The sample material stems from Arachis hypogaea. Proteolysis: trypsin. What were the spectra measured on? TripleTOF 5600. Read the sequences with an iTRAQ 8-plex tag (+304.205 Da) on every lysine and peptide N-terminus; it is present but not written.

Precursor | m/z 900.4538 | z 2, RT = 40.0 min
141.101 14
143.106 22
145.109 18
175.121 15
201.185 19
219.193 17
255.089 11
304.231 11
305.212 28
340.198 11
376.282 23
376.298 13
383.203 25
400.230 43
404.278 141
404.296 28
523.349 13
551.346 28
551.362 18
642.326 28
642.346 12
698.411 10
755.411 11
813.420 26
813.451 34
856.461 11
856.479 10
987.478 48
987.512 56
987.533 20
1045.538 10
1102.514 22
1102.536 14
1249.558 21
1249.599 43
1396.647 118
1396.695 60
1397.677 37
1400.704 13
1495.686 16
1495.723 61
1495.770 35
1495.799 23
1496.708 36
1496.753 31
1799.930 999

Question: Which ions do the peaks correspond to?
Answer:
1799.930	parent+
404.278	b1+
1396.647	y13+
987.512	y10+
1249.599	y12+
400.230	y4+
813.451	b4+
305.212	whole tag
642.326	y7+
551.346	b2+
383.203	y4-NH3+
376.282	a1+
175.121	y1+
1102.536	y11+
523.349	a2+
1400.704	b10+
856.461	y9+
755.411	y8+
698.411	b3+
1045.538	b6+

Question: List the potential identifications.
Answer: VFFDMTIGGQPAGR
ID confidence: near certain, 99%

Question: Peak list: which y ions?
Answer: y1, y4, y7, y8, y9, y10, y11, y12 and y13.

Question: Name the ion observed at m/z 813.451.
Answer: m/z 813.451 is due to b4+, that is, the first 4 residues (VFFD), charge 1+.

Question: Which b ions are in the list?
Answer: b1, b2, b3, b4, b6 and b10.

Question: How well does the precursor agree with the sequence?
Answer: The m/z calculates to 900.4744, so the error is -22.9 ppm.